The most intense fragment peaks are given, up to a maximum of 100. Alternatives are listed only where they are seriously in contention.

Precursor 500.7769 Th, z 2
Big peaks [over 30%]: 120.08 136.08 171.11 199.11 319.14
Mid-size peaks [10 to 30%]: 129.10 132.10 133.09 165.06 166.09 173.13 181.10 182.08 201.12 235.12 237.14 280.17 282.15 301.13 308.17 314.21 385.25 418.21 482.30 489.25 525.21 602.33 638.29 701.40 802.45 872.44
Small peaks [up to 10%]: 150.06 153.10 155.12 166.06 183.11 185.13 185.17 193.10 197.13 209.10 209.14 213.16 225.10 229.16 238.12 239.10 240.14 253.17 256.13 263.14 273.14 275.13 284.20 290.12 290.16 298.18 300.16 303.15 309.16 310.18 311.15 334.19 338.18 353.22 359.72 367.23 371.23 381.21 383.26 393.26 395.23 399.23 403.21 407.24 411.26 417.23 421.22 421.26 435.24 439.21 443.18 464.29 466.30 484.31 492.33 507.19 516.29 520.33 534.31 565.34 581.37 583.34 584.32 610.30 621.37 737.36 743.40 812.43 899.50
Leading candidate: TPTVIAVHY, 99%
Formula: C47H73N11O13
Calculated monoisotopic mass: 999.5389 Da
Backbone bonds with an ion: 8 of 8
Neutral mass: 999.539 Da
Labelled peaks: [(136.08, "imm Y"), (171.11, "a2"), (173.13, "int(TV-CO)"), (181.10, "b2-H2O"), (182.08, "y1"), (183.11, "int(TV-H2O)"), (185.13, "int(IA)"), (185.17, "int(VI-CO)"), (199.11, "b2"), (201.12, "int(TV)"), (209.14, "int(VH-CO)"), (213.16, "int(VI)"), (237.14, "int(VH)"), (280.17, "int(PTV-H2O)"), (282.15, "b3-H2O"), (284.20, "int(VIA)"), (298.18, "int(PTV)"), (300.16, "b3"), (301.13, "y2-H2O"), (308.17, "int(AVH)"), (314.21, "int(TVI)"), (319.14, "y2"), (371.23, "a4"), (381.21, "b4-H2O"), (383.26, "int(VIAV)"), (385.25, "int(TVIA)"), (399.23, "b4"), (411.26, "int(PTVI)"), (418.21, "y3"), (421.26, "int(IAVH)"), (482.30, "int(PTVIA)"), (489.25, "y4"), (565.34, "b6-H2O"), (581.37, "int(PTVIAV)"), (583.34, "b6"), (602.33, "y5"), (701.40, "y6"), (802.45, "y7"), (899.50, "y8")]

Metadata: Source organism: Homo sapiens. Sample conditions: material: lung tumor tissue; clinical group: non-small cell lung carcinoma; extract: MHC class I immunoprecipitation (W6/32), eluted peptides. The peptides under study were measured in the absence of a protease digestion step. Acquisition was done on orbitrap.